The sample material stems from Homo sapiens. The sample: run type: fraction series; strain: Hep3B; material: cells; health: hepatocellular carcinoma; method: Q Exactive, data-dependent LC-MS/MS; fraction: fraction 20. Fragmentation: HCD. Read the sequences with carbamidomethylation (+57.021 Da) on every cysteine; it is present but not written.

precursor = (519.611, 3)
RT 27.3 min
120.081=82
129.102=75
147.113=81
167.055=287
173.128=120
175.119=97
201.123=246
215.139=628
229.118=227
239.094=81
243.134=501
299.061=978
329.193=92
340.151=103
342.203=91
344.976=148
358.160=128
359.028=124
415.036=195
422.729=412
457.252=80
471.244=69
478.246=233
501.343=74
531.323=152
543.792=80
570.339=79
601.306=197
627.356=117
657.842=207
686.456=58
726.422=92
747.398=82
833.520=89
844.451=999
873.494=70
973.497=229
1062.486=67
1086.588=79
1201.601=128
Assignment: IEIDIEPTDKVER
Assignment confidence: 99%
Mods: none | Calculated monoisotopic mass: 1555.8094 Da | Matched intensity: 61% | Taxon: Homo sapiens | Precursor neutral mass: 1555.811 Da
Annotated peaks:
844.45  y7
215.14  a2
243.13  b2
422.73  y7^2
201.12  internal-ID-28
478.25  y8-18^2
973.50  y8
229.12  internal-ID
657.84  y11^2
601.31  y10^2
531.32  y4
1201.60  y10
358.16  internal-EID
340.15  internal-EID-18
175.12  y1
342.20  internal-IDI
747.40  y6
543.79  y9^2
471.24  b4